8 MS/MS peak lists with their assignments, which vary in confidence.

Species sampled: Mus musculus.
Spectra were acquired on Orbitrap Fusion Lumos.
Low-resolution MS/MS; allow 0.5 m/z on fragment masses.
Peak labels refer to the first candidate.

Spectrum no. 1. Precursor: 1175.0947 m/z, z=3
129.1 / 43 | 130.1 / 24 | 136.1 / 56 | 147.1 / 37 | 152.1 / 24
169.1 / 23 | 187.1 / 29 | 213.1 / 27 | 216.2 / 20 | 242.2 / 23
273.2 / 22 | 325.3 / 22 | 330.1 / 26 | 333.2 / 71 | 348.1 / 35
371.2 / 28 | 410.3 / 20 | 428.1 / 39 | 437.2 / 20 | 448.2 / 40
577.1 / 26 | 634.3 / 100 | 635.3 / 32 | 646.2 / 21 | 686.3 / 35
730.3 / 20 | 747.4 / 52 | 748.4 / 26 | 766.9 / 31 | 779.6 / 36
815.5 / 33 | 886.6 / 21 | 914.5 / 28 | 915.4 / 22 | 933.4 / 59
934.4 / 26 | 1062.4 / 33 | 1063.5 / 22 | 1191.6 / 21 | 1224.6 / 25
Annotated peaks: 634.3 y6+; 333.2 y3+; 933.4 y9+; 747.4 y7+; 129.1 y1-H2O+; 448.2 y4+; 147.1 y1+; 686.3 b6+; 1062.4 y10+; 815.5 b7+; 635.3 y6+ M+1; 914.5 b8+; 371.2 b3+; 934.4 y9+ M+1; 577.1 y5+; 748.4 y7+ M+1; 242.2 b2+; 1191.6 y11+; 730.3 y7-NH3+
ID: KLEEGEEVS[+79.9663]GS[+79.9663]DIS[+79.9663]GSEEDDEEGELGEDGEK
Confidence: speculative, 30%
Other possibilities: KLEEGEEVS[+79.9663]GS[+79.9663]DISGS[+79.9663]EEDDEEGELGEDGEK, speculative, 25%; KLEEGEEVS[+79.9663]GSDIS[+79.9663]GS[+79.9663]EEDDEEGELGEDGEK, speculative, 20%; KLEEGEEVSGS[+79.9663]DIS[+79.9663]GS[+79.9663]EEDDEEGELGEDGEK, speculative, 20%
Precursor neutral mass: 3522.262 Da

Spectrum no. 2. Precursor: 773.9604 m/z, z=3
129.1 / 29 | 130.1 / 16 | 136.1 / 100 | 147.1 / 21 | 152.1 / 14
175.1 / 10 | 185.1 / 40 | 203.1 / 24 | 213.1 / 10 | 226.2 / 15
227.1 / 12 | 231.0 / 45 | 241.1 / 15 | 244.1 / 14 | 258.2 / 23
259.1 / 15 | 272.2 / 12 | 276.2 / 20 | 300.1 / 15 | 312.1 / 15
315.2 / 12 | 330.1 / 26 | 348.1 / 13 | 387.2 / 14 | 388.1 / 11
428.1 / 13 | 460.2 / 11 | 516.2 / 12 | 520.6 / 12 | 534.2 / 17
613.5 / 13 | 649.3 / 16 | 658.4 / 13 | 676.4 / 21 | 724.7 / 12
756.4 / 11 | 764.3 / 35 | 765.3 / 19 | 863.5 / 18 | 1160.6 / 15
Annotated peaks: no ion series assigned
ID: none found
Precursor neutral mass: 2318.859 Da

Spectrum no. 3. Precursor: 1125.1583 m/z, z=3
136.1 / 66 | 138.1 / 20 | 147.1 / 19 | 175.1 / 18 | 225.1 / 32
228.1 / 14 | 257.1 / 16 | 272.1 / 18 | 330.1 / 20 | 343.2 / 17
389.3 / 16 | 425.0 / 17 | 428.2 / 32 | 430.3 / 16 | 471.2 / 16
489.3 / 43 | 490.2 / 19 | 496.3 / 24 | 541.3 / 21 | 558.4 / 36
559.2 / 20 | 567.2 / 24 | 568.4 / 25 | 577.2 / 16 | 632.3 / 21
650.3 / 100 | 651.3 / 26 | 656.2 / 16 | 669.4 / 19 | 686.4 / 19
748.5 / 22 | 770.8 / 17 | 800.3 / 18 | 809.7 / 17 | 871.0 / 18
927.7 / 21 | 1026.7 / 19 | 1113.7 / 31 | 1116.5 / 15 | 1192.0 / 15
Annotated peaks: no ion series assigned
ID: not identified
Precursor neutral mass: 3372.453 Da

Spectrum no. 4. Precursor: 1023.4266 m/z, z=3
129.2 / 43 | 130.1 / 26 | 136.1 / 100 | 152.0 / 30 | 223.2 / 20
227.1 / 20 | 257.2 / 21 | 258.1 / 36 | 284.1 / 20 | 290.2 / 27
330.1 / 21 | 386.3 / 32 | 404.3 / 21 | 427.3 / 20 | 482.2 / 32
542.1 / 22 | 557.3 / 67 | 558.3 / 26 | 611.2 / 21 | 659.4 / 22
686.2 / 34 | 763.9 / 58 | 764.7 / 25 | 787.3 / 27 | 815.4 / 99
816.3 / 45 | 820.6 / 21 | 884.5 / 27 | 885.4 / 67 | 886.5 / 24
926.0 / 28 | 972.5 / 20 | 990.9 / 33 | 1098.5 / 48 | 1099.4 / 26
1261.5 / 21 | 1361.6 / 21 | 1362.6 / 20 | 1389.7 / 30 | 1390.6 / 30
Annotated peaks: no ion series assigned
ID: no confident match
Precursor neutral mass: 3067.258 Da

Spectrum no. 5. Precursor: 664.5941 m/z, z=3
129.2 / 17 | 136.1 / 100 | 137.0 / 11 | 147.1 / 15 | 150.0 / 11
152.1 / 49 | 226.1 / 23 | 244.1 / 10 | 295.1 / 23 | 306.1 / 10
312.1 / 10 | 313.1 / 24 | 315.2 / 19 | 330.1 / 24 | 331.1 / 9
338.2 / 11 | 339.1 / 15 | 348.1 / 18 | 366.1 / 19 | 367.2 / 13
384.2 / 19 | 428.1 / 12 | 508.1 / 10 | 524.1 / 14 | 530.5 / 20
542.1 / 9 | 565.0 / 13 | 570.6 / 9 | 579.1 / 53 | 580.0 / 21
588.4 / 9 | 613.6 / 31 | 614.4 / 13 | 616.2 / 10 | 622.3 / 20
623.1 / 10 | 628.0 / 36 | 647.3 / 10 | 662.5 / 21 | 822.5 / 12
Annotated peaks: 628.0 b12-H2O++ or y11++; 313.1 b3-H2O+; 226.1 b2-H2O+; 622.3 y6-H3PO4+; 315.2 y3+; 384.2 y4-H3PO4+ or b4-H2O+; 129.2 y1-H2O+; 147.1 y1+; 524.1 b10++ or b11-H3PO4++; 244.1 b2+; 623.1 y6-H3PO4+ M+1
ID: ENSAAPS[+79.9663]PGRPQS[+79.9663]AS[+79.9663]PAK
Confidence: good, 95%
Error: +0.8 ppm | Backbone bonds with an ion: 3 of 17 | Precursor neutral mass: 1990.760 Da | Residues the ladder does not order: E1-N2, S3-S15, P16-A17

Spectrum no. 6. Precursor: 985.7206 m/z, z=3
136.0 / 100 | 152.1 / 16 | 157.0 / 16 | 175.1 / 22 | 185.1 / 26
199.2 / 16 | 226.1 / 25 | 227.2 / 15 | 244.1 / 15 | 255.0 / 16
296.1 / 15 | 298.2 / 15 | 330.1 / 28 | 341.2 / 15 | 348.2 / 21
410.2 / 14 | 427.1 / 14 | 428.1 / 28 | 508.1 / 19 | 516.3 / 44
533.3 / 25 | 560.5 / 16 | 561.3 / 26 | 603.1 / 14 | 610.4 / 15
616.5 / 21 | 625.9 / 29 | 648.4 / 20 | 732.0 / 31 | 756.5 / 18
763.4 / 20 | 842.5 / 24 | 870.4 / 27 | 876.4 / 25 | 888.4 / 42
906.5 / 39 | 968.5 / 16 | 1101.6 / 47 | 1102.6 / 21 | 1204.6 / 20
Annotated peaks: no ion series assigned
ID: no reliable match
Precursor neutral mass: 2954.140 Da

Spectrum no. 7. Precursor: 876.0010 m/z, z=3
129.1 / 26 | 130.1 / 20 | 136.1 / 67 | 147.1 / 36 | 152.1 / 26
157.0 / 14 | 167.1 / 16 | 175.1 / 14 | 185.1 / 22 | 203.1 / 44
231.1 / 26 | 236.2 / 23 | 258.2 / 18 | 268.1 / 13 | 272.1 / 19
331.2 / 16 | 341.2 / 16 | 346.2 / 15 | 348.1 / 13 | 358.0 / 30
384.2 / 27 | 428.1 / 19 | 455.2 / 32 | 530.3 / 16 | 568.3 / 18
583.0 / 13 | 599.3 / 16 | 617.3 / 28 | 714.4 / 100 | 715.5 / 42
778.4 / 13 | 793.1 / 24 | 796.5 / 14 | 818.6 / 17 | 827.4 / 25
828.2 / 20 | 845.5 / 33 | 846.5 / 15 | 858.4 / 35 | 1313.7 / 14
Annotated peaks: no ion series assigned
ID: none found
Precursor neutral mass: 2624.981 Da

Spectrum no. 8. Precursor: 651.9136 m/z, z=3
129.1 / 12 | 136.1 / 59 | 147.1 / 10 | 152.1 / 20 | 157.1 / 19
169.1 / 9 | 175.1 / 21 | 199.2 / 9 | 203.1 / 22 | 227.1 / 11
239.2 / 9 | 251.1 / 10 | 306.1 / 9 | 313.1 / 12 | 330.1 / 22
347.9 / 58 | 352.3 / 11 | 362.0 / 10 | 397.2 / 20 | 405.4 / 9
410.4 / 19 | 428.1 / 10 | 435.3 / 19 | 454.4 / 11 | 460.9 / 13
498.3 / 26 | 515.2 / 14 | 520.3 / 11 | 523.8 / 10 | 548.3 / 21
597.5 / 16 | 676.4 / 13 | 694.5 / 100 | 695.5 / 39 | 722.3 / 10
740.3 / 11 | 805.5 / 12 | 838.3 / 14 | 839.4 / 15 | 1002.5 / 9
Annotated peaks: no ion series assigned
ID: unidentified
Precursor neutral mass: 1952.719 Da